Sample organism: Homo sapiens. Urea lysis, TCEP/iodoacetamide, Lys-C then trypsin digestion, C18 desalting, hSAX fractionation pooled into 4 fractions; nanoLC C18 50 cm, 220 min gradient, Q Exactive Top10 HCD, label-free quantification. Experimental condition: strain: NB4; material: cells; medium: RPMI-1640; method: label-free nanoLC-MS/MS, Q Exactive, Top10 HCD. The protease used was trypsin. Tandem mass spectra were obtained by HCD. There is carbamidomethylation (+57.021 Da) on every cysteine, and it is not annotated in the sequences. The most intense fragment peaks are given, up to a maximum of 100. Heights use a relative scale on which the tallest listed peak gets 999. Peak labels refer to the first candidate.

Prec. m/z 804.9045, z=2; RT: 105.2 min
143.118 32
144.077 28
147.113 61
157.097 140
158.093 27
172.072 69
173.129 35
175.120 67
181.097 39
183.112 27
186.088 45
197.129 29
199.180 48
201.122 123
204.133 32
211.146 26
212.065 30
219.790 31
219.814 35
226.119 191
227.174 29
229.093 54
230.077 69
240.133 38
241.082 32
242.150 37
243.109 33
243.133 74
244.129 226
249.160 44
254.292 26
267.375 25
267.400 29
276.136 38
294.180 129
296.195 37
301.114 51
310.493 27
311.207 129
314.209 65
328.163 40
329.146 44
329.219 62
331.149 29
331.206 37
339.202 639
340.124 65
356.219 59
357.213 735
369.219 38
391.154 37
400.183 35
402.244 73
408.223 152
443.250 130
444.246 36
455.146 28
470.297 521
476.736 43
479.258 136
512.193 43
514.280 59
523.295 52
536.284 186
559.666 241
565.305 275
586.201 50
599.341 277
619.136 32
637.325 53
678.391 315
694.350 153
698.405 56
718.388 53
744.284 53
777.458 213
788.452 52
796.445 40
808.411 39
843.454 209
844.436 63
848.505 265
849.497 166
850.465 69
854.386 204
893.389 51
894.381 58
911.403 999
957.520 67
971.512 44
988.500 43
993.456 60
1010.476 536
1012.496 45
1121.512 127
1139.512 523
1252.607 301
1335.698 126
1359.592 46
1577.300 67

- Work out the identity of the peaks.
  m/z 147.113: y1
m/z 157.097: b1
m/z 158.093: internal AN-CO
m/z 173.129: internal SL-CO
m/z 183.112: internal SL-H2O
m/z 186.088: internal AN
m/z 199.180: internal LL-CO
m/z 201.122: internal SL
m/z 226.119: b2-H2O
m/z 227.174: internal LL
m/z 243.109: internal GAN
m/z 243.133: internal LE
m/z 244.129: b2
m/z 294.180: y2
m/z 296.195: internal SLL-H2O
m/z 314.209: internal SLL
m/z 329.219: a3
m/z 339.202: b3-H2O
m/z 356.219: internal LLE
m/z 357.213: b3
m/z 408.223: y3
m/z 443.250: internal SLLE
m/z 470.297: b4
m/z 479.258: y4
m/z 536.284: y5
m/z 599.341: b5
m/z 637.325: y6
m/z 694.350: y7
m/z 698.405: b6
m/z 854.386: y8
m/z 893.389: y9-H2O
m/z 894.381: y9-NH3
m/z 911.403: y9
m/z 993.456: y10-NH3
m/z 1010.476: y10
m/z 1121.512: y11-H2O
m/z 1139.512: y11
m/z 1252.607: y12

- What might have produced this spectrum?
  #1 [Carbamyl]-LSLLEVGCGTGANFK, 99%